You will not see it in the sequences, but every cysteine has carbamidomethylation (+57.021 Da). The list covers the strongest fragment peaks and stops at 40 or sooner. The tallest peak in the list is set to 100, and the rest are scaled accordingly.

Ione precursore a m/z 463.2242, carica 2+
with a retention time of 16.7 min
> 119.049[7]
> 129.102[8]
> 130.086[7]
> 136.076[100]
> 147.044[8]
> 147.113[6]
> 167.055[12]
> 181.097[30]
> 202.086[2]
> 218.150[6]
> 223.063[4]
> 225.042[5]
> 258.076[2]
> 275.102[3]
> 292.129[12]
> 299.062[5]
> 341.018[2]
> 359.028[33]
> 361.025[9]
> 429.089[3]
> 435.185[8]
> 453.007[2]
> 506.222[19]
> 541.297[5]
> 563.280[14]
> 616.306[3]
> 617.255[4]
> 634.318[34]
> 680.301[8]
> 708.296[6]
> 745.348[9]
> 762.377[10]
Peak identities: 147.113 = y1 +K | 218.150 = y2 +A | 563.280 = y5 +PPE[+21.9819] | 634.318 = y6 +A | 762.377 = y7 +Q | 292.129 = b2 +YQ | 708.296 = b6 | 129.102 = y1-H2O | 130.086 = y1-NH3 | 616.306 = y6-H2O | 745.348 = y7-NH3 | 275.102 = b2-NH3 | 680.301 = a6 | 136.076 = imm Y
Rank 1: YQAPPEAK + a sodium ion in place of a proton (+21.982 Da) (site open) (high)
Organism: Equus caballus
Observed mass: 924.434 Da

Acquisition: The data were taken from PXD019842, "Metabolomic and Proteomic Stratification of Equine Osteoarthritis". The analysed material came from Equus caballus. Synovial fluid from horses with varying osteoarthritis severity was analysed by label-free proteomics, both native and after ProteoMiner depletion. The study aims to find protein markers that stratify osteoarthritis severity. Sample conditions: material: synovial fluid; extract: ProteoMiner depleted. Protease for the digest: trypsin. The measurements were made on Q Exactive.